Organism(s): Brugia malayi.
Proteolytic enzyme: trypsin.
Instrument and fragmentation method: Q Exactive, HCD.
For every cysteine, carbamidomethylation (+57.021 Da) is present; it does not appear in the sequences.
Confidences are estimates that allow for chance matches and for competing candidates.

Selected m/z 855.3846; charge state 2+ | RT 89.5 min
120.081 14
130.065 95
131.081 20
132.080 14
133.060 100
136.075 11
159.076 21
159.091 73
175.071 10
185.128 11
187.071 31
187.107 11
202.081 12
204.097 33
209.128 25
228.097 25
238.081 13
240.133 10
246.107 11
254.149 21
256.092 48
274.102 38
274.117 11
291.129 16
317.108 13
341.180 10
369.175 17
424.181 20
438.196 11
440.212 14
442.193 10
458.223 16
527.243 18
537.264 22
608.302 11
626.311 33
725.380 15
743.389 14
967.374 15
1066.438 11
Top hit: DGTLASVVSSSNDWSAN
P(correct): 0.90
Runners-up: nothing close
Calculated mass: 1708.7540 Da
Explained intensity: 66%
Bond coverage: 7 of 16
Protein match: Citrate synthase (bma-cts-1, A0A0H5S3C9)
Position in protein: 277-293
Neutral mass: 1708.755 Da
Marked peaks:
120.081 14 n/a
130.065 95 n/a
131.081 20 int GT-CO
132.080 14 n/a
133.060 100 y1
136.075 11 n/a
159.076 21 int GT
159.091 73 W immonium
175.071 10 int SS
185.128 11 int LA
187.071 31 y2-NH3
187.107 11 int SV
202.081 12 int SN
204.097 33 y2
209.128 25 n/a
228.097 25 n/a
238.081 13 n/a
240.133 10 n/a
246.107 11 a3
254.149 21 n/a
256.092 48 b3-H2O
274.102 38 b3
274.117 11 int WS
291.129 16 y3
317.108 13 int SND
341.180 10 n/a
369.175 17 b4-H2O
424.181 20 n/a
438.196 11 n/a
440.212 14 b5-H2O
442.193 10 n/a
458.223 16 b5
527.243 18 b6-H2O
537.264 22 n/a
608.302 11 n/a
626.311 33 b7-H2O
725.380 15 b8-H2O
743.389 14 b8
967.374 15 y9
1066.438 11 y10